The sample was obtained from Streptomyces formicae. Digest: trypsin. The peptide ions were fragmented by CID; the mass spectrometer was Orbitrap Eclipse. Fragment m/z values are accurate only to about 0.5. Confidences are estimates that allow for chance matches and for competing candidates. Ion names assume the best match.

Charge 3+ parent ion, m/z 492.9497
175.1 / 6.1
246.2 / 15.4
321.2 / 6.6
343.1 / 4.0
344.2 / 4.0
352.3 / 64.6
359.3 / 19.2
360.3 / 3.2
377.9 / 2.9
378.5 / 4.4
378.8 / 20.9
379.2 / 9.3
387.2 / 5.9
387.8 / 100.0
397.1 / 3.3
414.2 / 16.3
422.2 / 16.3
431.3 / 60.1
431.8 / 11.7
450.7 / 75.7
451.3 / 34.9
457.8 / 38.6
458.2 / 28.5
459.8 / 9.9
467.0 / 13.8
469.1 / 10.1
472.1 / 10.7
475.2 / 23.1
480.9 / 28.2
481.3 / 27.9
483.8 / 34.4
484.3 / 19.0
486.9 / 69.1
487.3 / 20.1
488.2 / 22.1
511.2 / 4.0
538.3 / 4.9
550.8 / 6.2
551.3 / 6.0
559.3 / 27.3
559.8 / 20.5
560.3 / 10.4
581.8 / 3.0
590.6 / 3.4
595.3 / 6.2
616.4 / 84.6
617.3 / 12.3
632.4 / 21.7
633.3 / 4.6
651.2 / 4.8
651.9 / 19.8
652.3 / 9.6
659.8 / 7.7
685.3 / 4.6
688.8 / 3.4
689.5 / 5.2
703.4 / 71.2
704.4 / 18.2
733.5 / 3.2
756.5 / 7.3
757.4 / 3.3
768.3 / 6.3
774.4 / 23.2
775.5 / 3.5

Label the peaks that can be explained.
- y1 +R, 175.1
- y2 +A, 246.2
- y3 +L, 359.3
- y4 +E, 488.2
- y5 +A, 559.3
- y7 +SG, 703.4
- y7²⁺, 352.3
- y8²⁺ +A, 387.8
- y10²⁺ +DA, 480.9
- b3 +[+304.2071]-VLD, 632.4
- b6²⁺ +AAS, 431.3
- b7²⁺ +G, 459.8
- b9²⁺ +AE, 559.8
- b11²⁺ +LA, 651.9
- b6-H2O²⁺, 422.2
- b7-H2O²⁺, 450.7
- b9-H2O²⁺, 550.8
- y6 or b10²⁺, 616.4
- y8 or b5, 774.4
- precursor-H2O³⁺, 487.3
- y3 isotope, 360.3
- b3 isotope, 633.3
- y7 isotope, 704.4

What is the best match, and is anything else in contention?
{"[+304.2071]-VLDAASGAELAR": "near certain, 99%"}

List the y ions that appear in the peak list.
y1, y2, y3, y4, y5, y7, y8 and y10.